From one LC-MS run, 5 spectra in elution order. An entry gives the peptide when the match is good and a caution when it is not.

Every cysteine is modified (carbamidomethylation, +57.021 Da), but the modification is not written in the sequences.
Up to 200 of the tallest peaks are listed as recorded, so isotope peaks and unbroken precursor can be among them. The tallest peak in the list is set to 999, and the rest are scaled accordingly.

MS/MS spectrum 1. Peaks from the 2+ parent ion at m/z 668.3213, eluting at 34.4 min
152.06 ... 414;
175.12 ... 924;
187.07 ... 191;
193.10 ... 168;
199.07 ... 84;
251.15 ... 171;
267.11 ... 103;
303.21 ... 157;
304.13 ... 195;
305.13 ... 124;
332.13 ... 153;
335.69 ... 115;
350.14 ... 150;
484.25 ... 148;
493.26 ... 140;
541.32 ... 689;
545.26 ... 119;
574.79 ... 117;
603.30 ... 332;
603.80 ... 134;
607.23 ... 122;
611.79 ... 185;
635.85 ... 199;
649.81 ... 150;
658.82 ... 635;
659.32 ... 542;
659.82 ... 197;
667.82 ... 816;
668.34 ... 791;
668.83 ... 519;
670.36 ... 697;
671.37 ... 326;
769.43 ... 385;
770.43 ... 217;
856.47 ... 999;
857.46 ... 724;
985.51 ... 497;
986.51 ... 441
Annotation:
m/z 175.12: y1
m/z 303.21: y2
m/z 541.32: y4
m/z 670.36: y5
m/z 335.69: y5++
m/z 769.43: y6
m/z 856.47: y7
m/z 985.51: y8
m/z 493.26: y8++
m/z 574.79: y9++
m/z 603.30: y10++
m/z 187.07: b2
m/z 350.14: b3
m/z 484.25: y8-H2O++
m/z 332.13: b3-H2O
m/z 658.82: prec-H2O++
m/z 667.82: prec++
m/z 267.11: int EH
m/z 603.80: y10++ isotope
m/z 659.32: prec-H2O++ isotope
m/z 659.82: prec-H2O++ 2nd isotope
m/z 671.37: y5 isotope
m/z 770.43: y6 isotope
m/z 857.46: y7 isotope
m/z 986.51: y8 isotope
Putative peptide: EGYESVEHTKR with an M+1 precursor (99%)
Calculated monoisotopic mass: 1333.6262 Da
Bonds covered: 9 of 10
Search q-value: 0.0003

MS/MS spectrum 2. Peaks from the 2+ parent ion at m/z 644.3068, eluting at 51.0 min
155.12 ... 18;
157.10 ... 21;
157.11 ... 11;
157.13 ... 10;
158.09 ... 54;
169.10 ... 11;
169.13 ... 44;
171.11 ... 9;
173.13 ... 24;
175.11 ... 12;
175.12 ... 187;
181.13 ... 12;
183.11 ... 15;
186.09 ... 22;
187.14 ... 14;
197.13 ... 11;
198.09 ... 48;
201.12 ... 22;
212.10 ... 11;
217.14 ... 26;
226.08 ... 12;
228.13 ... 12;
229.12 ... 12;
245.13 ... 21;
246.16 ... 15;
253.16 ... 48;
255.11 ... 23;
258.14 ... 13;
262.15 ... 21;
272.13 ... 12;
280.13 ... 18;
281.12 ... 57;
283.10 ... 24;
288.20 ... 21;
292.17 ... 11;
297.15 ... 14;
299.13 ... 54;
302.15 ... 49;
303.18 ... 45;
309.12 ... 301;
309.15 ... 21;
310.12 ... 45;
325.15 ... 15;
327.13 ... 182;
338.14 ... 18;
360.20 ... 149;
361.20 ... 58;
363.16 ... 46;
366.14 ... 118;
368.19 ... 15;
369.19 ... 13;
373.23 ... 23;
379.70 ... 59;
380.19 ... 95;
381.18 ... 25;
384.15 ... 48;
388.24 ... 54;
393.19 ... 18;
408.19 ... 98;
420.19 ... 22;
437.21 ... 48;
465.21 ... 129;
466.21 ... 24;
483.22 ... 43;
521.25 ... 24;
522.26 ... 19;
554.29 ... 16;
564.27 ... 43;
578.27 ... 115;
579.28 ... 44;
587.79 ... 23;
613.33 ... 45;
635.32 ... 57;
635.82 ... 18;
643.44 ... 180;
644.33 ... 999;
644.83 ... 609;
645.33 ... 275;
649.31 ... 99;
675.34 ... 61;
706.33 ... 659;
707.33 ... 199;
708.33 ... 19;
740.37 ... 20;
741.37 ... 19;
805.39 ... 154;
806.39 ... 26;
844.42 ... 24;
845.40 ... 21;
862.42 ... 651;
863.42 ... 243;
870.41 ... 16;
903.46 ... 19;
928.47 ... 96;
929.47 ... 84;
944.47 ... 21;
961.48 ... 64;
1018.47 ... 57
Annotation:
m/z 175.12: y1
m/z 262.15: y2
m/z 393.19: y3
m/z 521.25: y4
m/z 578.27: y5
m/z 649.31: y6
m/z 706.33: y7
m/z 805.39: y8
m/z 862.42: y9
m/z 961.48: y10
m/z 226.08: b3
m/z 327.13: b4
m/z 483.22: b6
m/z 157.11: y1-H2O
m/z 158.09: y1-NH3
m/z 845.40: y9-NH3
m/z 944.47: y10-NH3
m/z 309.12: b4-H2O
m/z 408.19: b5-H2O
m/z 465.21: b6-H2O
m/z 564.27: b7-H2O
m/z 198.09: a3
m/z 299.13: a4
m/z 157.10: int VG
m/z 173.13: int TV-CO
m/z 183.11: int TV-H2O
m/z 186.09: int GQ
m/z 201.12: int TV
m/z 228.13: int VGA
m/z 258.14: int TVG
m/z 310.12: b4-H2O isotope
m/z 466.21: b6-H2O isotope
m/z 579.28: y5 isotope
m/z 707.33: y7 isotope
m/z 708.33: y7 2nd isotope
m/z 806.39: y8 isotope
m/z 863.42: y9 isotope
Putative peptide: D[Dehydrated]GATVGVGAGQMSR (75%); alternatively DGAT[Dehydrated]VGVGAGQMSR (10%)
The fragments leave the site open.

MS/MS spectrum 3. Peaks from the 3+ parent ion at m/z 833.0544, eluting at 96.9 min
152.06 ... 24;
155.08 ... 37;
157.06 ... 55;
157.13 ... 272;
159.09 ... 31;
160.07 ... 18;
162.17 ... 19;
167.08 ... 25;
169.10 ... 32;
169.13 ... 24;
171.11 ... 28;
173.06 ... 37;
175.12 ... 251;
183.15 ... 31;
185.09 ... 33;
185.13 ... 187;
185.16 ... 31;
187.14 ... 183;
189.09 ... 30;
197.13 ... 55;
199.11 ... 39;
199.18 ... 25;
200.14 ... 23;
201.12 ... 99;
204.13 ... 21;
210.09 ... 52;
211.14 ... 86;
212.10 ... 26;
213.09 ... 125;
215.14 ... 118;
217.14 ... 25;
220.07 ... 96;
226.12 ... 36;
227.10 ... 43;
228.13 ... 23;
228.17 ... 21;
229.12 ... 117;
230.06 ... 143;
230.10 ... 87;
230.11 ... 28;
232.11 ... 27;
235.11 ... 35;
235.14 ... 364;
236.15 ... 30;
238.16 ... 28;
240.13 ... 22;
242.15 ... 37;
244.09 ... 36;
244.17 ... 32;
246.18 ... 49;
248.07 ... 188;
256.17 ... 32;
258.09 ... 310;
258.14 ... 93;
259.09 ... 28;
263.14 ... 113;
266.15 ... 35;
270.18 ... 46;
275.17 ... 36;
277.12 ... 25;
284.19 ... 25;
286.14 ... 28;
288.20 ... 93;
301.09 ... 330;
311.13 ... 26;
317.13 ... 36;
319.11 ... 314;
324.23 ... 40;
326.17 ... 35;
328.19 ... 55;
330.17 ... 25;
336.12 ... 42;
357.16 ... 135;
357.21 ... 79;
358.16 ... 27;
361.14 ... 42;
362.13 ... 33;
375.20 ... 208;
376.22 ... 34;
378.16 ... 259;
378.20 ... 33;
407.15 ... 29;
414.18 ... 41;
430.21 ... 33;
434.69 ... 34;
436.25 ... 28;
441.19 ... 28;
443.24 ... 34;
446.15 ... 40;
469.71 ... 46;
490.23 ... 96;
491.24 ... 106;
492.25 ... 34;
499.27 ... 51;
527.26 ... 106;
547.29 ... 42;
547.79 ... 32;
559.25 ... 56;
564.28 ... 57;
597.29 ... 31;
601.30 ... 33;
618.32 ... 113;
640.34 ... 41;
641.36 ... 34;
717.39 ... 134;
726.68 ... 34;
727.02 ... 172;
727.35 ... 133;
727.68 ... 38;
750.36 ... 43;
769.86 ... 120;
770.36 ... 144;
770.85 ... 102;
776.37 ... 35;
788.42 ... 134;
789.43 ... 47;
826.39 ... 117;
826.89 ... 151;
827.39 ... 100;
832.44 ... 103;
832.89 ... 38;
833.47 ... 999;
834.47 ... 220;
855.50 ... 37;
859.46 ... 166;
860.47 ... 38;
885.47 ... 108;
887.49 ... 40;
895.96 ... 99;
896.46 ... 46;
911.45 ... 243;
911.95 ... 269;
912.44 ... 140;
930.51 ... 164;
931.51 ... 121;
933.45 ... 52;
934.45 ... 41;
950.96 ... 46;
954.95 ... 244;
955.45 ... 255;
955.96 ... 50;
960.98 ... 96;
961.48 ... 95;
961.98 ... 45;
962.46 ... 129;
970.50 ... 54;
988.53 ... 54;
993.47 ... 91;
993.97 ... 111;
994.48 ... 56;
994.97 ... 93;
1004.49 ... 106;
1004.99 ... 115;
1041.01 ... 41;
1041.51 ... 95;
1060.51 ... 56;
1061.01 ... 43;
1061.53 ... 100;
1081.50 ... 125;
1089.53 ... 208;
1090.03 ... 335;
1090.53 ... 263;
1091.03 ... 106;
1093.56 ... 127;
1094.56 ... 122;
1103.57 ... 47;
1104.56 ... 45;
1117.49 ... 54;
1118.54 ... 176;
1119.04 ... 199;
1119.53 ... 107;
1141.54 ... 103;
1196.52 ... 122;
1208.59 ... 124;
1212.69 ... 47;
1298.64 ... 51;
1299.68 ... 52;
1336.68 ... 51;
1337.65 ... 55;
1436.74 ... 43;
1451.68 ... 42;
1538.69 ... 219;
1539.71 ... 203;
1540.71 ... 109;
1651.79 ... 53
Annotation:
m/z 175.12: y1
m/z 375.20: y3
m/z 490.23: y4
m/z 618.32: y5
m/z 717.39: y6
m/z 788.42: y7
m/z 859.46: y8
m/z 930.51: y9
m/z 1093.56: y10
m/z 547.29: y10++
m/z 1208.59: y11
m/z 1451.68: y13
m/z 1538.69: y14
m/z 769.86: y14++
m/z 1651.79: y15
m/z 826.39: y15++
m/z 911.45: y17++
m/z 960.98: y18++
m/z 1041.01: y19++
m/z 1089.53: y20++
m/z 726.68: y20+++
m/z 248.07: b2
m/z 319.11: b3
m/z 601.30: y5-NH3
m/z 230.06: b2-H2O
m/z 301.09: b3-H2O
m/z 220.07: a2
m/z 242.15: int AAV
m/z 270.18: int VGL
m/z 284.19: int GLI
m/z 317.13: int CVG
m/z 357.16: int PCV
m/z 407.15: int QDY
m/z 414.18: int PCVG
m/z 430.21: int CVGL
m/z 446.15: int SDQD
m/z 527.26: int PCVGL
m/z 358.16: int PCV isotope
m/z 547.79: y10++ isotope
m/z 727.02: y20+++ isotope
m/z 727.35: y20+++ 2nd isotope
m/z 727.68: y20+++ 3rd isotope
m/z 770.36: y14++ isotope
m/z 789.43: y7 isotope
m/z 826.89: y15++ isotope
m/z 827.39: y15++ 2nd isotope
m/z 860.47: y8 isotope
m/z 911.95: y17++ isotope
m/z 912.44: y17++ 2nd isotope
m/z 931.51: y9 isotope
m/z 961.48: y18++ isotope
m/z 961.98: y18++ 2nd isotope
m/z 1041.51: y19++ isotope
m/z 1090.03: y20++ isotope
m/z 1090.53: y20++ 2nd isotope
m/z 1091.03: y20++ 3rd isotope
m/z 1094.56: y10 isotope
Putative peptide: CSAPCVGLISDQDYAAAVKDAER with an M+1 precursor (99%)
Calculated monoisotopic mass: 2495.1421 Da
Bonds covered: 18 of 22
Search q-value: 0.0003

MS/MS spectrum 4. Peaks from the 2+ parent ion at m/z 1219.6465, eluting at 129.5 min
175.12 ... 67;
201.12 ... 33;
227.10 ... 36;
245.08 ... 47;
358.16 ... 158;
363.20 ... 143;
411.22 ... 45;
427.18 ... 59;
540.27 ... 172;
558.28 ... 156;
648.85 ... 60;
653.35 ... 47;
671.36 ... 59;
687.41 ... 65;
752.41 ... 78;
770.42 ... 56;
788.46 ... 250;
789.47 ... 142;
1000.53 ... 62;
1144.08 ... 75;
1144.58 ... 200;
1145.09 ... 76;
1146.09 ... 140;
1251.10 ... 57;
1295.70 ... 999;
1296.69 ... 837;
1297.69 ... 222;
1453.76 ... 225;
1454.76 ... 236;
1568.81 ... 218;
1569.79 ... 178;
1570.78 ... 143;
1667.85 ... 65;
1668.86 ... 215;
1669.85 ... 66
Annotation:
m/z 175.12: y1
m/z 363.20: y3
m/z 788.46: y8
m/z 1000.53: y10
m/z 1295.70: y13
m/z 1453.76: y15
m/z 1568.81: y16
m/z 1667.85: y17
m/z 201.12: b2
m/z 558.28: b5
m/z 671.36: b6
m/z 770.42: b7
m/z 411.22: b4-H2O
m/z 540.27: b5-H2O
m/z 653.35: b6-H2O
m/z 752.41: b7-H2O
m/z 245.08: int DE
m/z 358.16: int LDE
m/z 789.47: y8 isotope
m/z 1296.69: y13 isotope
m/z 1297.69: y13 2nd isotope
m/z 1454.76: y15 isotope
m/z 1668.86: y17 isotope
m/z 1669.85: y17 2nd isotope
Putative peptide: SLLDELVVDGTPPTPDGLAAISTR with an M+1 precursor (90%)
Calculated monoisotopic mass: 2436.2748 Da
Bonds covered: 11 of 23
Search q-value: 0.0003

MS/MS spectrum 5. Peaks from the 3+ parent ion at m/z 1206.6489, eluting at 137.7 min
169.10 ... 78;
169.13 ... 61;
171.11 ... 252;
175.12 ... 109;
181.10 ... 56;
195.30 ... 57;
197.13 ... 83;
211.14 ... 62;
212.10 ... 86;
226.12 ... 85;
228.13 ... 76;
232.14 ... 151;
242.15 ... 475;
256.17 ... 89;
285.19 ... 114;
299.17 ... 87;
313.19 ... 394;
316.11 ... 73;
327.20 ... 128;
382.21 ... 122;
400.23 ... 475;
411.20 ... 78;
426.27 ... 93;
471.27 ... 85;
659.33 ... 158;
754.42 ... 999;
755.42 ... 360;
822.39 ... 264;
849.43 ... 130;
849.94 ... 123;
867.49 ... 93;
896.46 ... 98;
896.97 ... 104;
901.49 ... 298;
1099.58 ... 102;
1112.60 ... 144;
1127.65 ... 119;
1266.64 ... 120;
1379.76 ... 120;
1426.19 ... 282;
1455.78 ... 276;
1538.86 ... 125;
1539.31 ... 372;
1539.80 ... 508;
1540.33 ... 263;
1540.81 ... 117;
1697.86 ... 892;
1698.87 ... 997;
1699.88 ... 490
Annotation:
m/z 175.12: y1
m/z 232.14: y2
m/z 1112.60: y11
m/z 1697.86: y17
m/z 849.43: y17++
m/z 171.11: b2
m/z 242.15: b3
m/z 313.19: b4
m/z 426.27: b5
m/z 285.19: a4
m/z 226.12: int PAG
m/z 256.17: int AAL
m/z 299.17: int ALN
m/z 849.94: y17++ isotope
m/z 1698.87: y17 isotope
m/z 1699.88: y17 2nd isotope
Putative peptide: AVAALNPAPDFLLIDGNLIPAGLSCPAEAVIKGDGR with an M+2 precursor (35%); alternatively AVAALNPAPDFLLIDGN[Deamidated]LIPAGLSCPAEAVIKGDGR with an M+1 precursor (20%)
The 1 Da shift has two readings: isotope or deamidation.

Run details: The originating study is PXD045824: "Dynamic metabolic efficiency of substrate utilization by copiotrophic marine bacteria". Organisms in this study: Alteromonas macleodii and Ruegeria pomeroyi DSS-3. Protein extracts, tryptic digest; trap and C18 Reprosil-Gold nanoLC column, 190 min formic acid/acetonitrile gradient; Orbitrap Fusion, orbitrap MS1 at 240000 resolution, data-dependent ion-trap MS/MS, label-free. Experimental condition: strain: DSS-3; material: cells; medium: acetate. Peptides were generated by digestion with trypsin. The experiment used Orbitrap Fusion as its mass spectrometer.